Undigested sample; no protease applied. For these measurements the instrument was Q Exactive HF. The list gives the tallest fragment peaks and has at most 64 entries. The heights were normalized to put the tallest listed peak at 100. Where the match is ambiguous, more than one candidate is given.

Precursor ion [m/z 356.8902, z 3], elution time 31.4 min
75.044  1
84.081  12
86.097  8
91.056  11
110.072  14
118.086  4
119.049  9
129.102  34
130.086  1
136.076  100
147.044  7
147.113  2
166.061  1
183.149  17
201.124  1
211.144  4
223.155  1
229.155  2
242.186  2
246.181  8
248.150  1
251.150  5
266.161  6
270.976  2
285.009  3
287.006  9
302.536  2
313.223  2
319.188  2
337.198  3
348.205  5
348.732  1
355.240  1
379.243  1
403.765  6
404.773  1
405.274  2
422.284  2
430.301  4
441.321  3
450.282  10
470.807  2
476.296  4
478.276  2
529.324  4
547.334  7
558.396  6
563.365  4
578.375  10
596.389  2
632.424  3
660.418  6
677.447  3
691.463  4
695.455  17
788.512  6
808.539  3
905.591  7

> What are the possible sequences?
YPLHKAIKV 0.99

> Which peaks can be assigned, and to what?
ion	m/z
imm. Y	136.076
y6	695.455
int(PL-CO)	183.149
imm. H	110.072
imm. K-NH3	84.081
int(LHKA)	450.282
y2	246.181
imm. L/I	86.097
int(PLHKA)	547.334
y8	905.591
int(PLHKAI)	660.418
int(HK)	266.161
y5	558.396
int(PLH)	348.205
int(LH)	251.150
int(PL)	211.144
y1	118.086
b8^2+	476.296
y4	430.301
int(HKA)	337.198
y7	808.539
int(KAIK)	441.321
int(IK)	242.186
int(KAI)	313.223
y8^3+	302.536
y2-NH3	229.155
int(LHK)	379.243
int(LH-CO)	223.155
y7^2+	404.773